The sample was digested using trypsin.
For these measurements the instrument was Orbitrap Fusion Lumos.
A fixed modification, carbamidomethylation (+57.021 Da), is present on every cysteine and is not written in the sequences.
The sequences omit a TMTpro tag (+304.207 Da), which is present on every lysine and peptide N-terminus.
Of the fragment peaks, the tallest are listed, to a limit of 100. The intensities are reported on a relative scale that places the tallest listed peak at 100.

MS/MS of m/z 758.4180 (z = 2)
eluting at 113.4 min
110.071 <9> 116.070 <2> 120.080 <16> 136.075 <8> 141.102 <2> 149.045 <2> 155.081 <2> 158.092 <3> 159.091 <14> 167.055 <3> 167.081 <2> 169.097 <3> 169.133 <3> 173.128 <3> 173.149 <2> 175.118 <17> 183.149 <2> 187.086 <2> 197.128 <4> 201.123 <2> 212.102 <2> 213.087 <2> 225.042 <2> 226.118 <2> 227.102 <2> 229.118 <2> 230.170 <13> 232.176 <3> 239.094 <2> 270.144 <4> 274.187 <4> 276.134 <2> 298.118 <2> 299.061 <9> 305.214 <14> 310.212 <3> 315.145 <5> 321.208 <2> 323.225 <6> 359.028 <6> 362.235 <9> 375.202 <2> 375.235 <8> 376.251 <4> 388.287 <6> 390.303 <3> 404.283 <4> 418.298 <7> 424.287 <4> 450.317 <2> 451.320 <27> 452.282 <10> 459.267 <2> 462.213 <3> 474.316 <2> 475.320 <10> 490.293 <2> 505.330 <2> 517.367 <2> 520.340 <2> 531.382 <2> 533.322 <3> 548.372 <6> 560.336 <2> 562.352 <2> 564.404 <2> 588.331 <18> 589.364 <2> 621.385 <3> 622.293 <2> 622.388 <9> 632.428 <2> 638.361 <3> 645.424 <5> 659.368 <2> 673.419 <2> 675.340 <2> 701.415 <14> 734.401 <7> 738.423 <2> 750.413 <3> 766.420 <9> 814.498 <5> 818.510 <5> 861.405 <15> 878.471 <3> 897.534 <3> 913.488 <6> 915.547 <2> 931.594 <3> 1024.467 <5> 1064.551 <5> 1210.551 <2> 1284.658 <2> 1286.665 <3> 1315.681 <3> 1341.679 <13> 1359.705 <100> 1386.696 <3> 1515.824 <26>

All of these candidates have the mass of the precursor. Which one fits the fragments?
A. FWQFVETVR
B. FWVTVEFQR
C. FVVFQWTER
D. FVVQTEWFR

(A)
Compare the matched b and y ions: 10 for A, 5 for B, 3 for C and 3 for D.

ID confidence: secure, 99%
Ions assigned:
m/z 120.080: imm. F
m/z 158.092: y1-NH3+
m/z 159.091: imm. W
m/z 175.118: y1+
m/z 274.187: y2+
m/z 305.214: whole tag
m/z 375.235: y3+
m/z 424.287: a1+
m/z 452.282: b1+
m/z 638.361: b2+
m/z 738.423: a3+
m/z 750.413: y6+
m/z 766.420: b3+
m/z 878.471: y7+
m/z 913.488: b4+
m/z 1064.551: y8+
m/z 1515.824: prec+